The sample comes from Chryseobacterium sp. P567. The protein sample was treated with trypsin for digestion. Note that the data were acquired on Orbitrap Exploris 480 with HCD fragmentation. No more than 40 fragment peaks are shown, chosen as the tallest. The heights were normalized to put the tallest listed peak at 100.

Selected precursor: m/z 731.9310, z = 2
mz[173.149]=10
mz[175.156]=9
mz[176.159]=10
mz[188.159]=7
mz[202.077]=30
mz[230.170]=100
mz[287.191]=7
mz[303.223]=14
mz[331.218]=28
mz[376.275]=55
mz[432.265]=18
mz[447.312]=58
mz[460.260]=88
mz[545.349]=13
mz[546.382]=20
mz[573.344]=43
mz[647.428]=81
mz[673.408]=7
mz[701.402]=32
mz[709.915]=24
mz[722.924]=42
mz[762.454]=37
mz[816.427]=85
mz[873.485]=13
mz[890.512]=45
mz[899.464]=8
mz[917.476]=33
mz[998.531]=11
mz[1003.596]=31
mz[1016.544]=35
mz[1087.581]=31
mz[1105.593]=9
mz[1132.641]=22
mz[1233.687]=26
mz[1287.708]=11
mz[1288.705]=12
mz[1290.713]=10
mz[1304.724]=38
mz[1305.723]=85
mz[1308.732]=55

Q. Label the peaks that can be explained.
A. tag ion = 230.170, a1 = 303.223, b1 = 331.218, y1 = 376.275, a2 = 432.265, y2 = 447.312, b2 = 460.260, a3 = 545.349, y3 = 546.382, b3 = 573.344, y4 = 647.428, a4 = 673.408, b4 = 701.402, precursor-H2O++ = 722.924, y5 = 762.454, b5 = 816.427, y6-NH3 = 873.485, y6 = 890.512, b6-H2O = 899.464, b6 = 917.476, b7-H2O = 998.531, y7 = 1003.596, b7 = 1016.544, b8 = 1087.581, y8 = 1132.641

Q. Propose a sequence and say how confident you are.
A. [TMT6plex]-TEIQDTVAK[TMT6plex] (0.99)

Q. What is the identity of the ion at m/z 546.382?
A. At m/z 546.382 the ion is y3, which denotes the last 3 residues (VAK), charge 1+.